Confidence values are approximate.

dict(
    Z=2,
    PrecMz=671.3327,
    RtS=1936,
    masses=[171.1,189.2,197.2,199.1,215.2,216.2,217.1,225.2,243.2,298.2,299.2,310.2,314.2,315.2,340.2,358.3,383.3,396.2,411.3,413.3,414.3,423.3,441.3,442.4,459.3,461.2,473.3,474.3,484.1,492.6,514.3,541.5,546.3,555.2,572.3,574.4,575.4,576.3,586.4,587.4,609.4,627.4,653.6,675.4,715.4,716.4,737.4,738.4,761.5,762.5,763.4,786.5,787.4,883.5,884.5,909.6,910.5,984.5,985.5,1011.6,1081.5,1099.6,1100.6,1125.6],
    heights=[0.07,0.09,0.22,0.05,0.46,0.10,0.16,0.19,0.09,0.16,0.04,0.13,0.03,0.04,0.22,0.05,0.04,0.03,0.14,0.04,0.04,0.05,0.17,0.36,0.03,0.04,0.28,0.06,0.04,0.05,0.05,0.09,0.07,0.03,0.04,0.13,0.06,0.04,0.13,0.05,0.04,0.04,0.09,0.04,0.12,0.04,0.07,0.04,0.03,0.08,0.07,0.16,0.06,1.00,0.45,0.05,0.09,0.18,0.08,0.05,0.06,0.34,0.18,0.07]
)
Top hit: ELDTPAEIYYK [99%]
Modified residues: none
Elemental formula: C62H92N12O21
Calculated mass: 1340.6500 Da
Error: +0.6 ppm
Intensity explained: 67%
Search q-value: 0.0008
Fragment assignments: y7 at 883.5 | a2 at 215.2 | y7 13C at 884.5 | y7^2 at 442.4 | y9 at 1099.6 | y3 at 473.3 | b3-H2O at 340.2 | b2-H2O at 225.2 | y9 13C at 1100.6 | y8 at 984.5 | b4-H2O at 441.3 | y6 at 786.5 | y4 at 586.4 | y2 at 310.2 | y5 at 715.4 | y9-H2O^2 at 541.5 | b2 at 243.2 | y8 13C at 985.5 | y3 13C at 474.3 | y6 13C at 787.4 | y9-H2O at 1081.5 | b3 at 358.3 | y4 13C at 587.4 | y5 13C at 716.4 | b6 at 627.4 | b6-H2O at 609.4 | b4 at 459.3

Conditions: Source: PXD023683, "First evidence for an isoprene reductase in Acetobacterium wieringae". The sample: organism: enrichment culture (Acetobacterium wieringae and Comamonas sp.); material: cells; medium: H2/bicarbonate minimal medium; treatment: no isoprene; time: 10 days. The sample was digested using trypsin. The instrument was Orbitrap Fusion Lumos, and the fragmentation method was HCD. Fragment masses are of low resolution, good to about 0.5 m/z.